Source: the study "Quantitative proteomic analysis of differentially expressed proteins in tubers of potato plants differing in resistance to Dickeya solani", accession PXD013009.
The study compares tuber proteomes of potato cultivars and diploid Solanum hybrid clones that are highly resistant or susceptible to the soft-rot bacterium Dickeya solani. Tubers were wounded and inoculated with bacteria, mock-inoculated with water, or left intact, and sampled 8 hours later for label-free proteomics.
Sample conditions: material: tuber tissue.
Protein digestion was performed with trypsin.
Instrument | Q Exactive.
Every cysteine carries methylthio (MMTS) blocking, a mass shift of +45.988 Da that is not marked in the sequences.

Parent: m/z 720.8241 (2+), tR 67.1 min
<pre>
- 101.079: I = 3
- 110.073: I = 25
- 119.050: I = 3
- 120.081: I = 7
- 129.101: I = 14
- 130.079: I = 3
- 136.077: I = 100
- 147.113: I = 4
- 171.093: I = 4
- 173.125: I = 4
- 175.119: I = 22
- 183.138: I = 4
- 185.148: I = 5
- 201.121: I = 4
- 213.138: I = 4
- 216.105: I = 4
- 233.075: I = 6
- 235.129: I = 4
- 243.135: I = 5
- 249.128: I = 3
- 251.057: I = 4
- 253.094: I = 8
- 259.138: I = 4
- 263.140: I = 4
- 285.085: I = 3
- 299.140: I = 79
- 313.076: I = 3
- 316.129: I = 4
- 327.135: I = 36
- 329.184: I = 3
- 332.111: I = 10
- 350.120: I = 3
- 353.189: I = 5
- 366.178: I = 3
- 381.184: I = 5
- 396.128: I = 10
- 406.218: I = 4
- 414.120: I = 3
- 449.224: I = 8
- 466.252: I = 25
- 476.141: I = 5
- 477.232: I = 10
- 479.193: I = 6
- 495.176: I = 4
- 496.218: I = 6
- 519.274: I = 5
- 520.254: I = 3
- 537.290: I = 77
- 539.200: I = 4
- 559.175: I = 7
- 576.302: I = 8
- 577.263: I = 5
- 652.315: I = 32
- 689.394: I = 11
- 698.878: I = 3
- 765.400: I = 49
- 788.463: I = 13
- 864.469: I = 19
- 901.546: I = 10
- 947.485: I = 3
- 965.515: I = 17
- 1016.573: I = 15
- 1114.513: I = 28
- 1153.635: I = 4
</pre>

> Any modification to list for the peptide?
None to report.

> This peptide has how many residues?
12 residues in total.

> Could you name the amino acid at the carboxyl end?
That is arginine (R).

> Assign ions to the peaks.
{"y1 +R": 175.119, "y4 +PGH": 466.252, "y5 +A": 537.290, "y6 +D": 652.315, "y7 +I": 765.400, "y8 +V": 864.469, "y9 +T": 965.515, "y10 +C": 1114.513, "b2 +YY": 327.135, "y4-NH3": 449.224, "a2": 299.140, "internal-TV": 201.121, "internal-CTV-H2O": 332.111, "internal-CTV": 350.120, "imm(H)": 110.073, "imm(Y)": 136.077}

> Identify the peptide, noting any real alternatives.
YYCTVIDAPGHR (confidence 99%)

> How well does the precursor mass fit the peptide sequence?
A theoretical m/z of 720.8236 puts the error at +0.7 ppm.